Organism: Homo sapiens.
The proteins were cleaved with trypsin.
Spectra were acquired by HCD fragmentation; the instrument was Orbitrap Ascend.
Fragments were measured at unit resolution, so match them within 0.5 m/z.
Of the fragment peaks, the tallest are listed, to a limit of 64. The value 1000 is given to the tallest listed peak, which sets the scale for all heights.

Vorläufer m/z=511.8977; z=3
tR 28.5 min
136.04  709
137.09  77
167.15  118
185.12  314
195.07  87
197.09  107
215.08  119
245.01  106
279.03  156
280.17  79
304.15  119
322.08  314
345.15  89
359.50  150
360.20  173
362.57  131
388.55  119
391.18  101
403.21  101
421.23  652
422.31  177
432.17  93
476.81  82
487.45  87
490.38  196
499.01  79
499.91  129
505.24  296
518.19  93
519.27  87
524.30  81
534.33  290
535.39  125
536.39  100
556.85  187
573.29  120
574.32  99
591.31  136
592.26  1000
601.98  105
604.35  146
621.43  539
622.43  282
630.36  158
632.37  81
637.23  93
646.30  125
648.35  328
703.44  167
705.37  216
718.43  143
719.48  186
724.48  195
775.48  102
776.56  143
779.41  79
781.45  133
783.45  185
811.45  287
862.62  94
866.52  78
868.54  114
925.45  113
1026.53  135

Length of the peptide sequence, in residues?
13 residues in total.

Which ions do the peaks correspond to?
136.04	imm Y
167.15	y1-H2O
185.12	y1
215.08	a2
345.15	y2
490.38	b5-H2O
505.24	y3
592.26	y4
646.30	y11^2
648.35	b7-H2O
705.37	y5
868.54	y6
925.45	y7
1026.53	y8

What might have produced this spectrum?
1. ELAGHTGYLSC[Carbamidomethyl]C[Carbamidomethyl]R[Label:13C(6)15N(4)] (confident, 99%)

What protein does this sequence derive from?
Guanine nucleotide-binding protein G(I)/G(S)/G(T) subunit beta-1 (GNB1, P62873), residues 138 to 150.